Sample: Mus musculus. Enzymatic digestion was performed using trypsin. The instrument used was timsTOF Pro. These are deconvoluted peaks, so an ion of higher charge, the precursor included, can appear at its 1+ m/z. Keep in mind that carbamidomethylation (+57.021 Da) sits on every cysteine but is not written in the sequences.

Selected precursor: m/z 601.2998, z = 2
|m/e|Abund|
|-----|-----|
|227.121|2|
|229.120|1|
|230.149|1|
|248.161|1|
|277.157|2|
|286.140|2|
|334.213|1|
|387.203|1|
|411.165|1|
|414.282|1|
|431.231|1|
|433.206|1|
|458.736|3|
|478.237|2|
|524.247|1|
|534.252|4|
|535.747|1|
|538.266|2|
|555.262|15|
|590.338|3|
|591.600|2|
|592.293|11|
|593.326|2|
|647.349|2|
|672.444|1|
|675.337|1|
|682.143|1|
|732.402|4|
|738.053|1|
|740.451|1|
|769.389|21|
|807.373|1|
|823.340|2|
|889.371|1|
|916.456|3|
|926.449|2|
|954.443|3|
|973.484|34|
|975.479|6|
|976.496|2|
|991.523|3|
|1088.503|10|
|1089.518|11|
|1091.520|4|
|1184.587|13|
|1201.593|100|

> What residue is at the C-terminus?
Lysine, written K.

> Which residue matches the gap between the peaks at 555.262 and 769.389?
Taking the difference yields 214.127, in agreement with lysine (K) with hydroxyisobutyrylation, residue mass 214.132.

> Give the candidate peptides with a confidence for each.
IDGFK(+86.04)CFTK
Confidence: highly likely, 90%

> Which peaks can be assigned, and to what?
248.161  y2 +TK
555.262  y4 +CF
769.389  y5 +K(+86.04)
916.456  y6 +F
458.736  y6^2
973.484  y7 +G
1088.503  y8 +D
229.120  b2 +ID
286.140  b3 +G
433.206  b4 +F
647.349  b5 +K(+86.04)
807.373  b6 +C
954.443  b7 +F
230.149  y2-H2O
478.237  y7-H2O^2
535.747  y8-H2O^2
926.449  a7
592.293  prec-H2O^2
1201.593  prec

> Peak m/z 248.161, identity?
The signal at m/z 248.161 corresponds to y2, namely the last 2 residues (TK), charge 1+.

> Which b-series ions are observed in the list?
b2, b3, b4, b5, b6 and b7.

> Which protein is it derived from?
Sorting nexin-18 (Snx18, Q91ZR2), residues 418 to 426.